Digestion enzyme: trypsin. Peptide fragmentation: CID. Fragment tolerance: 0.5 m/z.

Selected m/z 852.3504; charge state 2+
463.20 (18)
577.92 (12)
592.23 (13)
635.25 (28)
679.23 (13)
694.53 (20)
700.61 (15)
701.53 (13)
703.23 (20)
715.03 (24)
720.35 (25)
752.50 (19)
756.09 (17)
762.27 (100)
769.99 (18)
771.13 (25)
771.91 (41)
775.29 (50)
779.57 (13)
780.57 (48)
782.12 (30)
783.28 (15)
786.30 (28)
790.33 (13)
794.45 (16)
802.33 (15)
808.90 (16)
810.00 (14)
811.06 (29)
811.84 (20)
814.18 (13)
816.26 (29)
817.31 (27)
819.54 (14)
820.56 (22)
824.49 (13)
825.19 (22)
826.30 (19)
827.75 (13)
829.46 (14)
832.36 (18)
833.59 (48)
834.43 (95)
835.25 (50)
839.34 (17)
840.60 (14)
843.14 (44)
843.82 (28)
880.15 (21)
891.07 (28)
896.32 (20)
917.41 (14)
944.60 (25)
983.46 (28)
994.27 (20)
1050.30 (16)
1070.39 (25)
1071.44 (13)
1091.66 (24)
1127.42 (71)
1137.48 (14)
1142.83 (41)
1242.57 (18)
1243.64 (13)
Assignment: SGGGGGGFGSSGGFGDSGSGR
Probability: 0.99
Close rivals: none in contention
Modified residues: none
Formula: C67H98N24O29
Theoretical neutral mass: 1702.6932 Da
Mass error: -4.1 ppm
Bond coverage: 9 of 20
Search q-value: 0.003
Measured neutral mass: 1702.686 Da
Matched peaks: {"1127.42": "y13", "780.57": "y19(2+)", "843.14": "p-18(2+)", "635.25": "y7", "983.46": "y11", "1070.39": "y12", "896.32": "y10", "703.23": "b10-18", "463.20": "y5", "839.34": "y9", "808.90": "y20(2+)", "1071.44": "y12 13C", "790.33": "b11-18"}